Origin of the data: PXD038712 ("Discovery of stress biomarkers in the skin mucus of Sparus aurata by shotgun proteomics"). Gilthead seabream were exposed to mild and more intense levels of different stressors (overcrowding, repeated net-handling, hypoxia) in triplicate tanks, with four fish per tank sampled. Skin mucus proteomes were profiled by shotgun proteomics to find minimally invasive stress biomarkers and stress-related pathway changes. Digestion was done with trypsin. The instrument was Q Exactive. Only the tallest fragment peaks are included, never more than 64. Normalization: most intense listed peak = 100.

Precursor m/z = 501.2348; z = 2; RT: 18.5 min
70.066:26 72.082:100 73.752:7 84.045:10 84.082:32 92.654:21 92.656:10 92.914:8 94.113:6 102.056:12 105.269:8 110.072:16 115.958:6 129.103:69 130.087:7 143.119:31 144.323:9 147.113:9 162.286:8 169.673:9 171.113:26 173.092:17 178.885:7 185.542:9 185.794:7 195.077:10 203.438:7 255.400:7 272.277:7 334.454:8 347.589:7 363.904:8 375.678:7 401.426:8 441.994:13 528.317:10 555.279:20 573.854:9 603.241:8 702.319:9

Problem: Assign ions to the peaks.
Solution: y1 +K 147.113, y5 555.279, y6 +M(+15.99) 702.319, b2 +VA 171.113, y1-H2O 129.103, y1-NH3 130.087, a2 143.119, Imm-V 72.082, Imm-E-H2O 84.045, Imm-K-NH3 84.082, Imm-E 102.056

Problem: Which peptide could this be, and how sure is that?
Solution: VAEM(+15.99)GSTYK
Posterior probability: 98%
Could also be: none in contention

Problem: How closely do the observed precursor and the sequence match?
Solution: Computed m/z 501.2341, giving +1.5 ppm error.

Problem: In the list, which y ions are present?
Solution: y1, y5 and y6.